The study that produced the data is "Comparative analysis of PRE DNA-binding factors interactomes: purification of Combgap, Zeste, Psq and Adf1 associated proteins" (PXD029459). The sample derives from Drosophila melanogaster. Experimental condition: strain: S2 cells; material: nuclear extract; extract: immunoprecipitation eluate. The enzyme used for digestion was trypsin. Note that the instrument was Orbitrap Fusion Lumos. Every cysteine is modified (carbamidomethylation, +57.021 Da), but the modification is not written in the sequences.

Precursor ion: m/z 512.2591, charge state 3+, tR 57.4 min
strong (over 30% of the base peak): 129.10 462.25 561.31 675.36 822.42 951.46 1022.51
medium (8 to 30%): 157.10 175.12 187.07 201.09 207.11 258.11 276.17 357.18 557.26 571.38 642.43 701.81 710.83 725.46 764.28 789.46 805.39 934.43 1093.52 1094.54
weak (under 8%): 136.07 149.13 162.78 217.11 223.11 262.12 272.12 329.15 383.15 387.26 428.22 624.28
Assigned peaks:
175.12: y1
276.17: y2
462.25: y3
561.31: y4
675.36: y5
822.42: y6
951.46: y7
1022.51: y8
157.10: b2
223.11: y3-17^2
805.39: y6-17
934.43: y7-17
129.10: a2
187.07: internal GE
258.11: internal GEA
262.12: internal FN
357.18: internal VGEA
Assignment: GVVGEAAEFNVWTR, almost certain
Molecular formula: C69H103N19O21
Monoisotopic mass: 1533.7576 Da
Error: -1.4 ppm
Explained intensity: 71%
Backbone bonds with an ion: 9 of 13
Order not fixed by the main ion series: G1-V2, V3-A6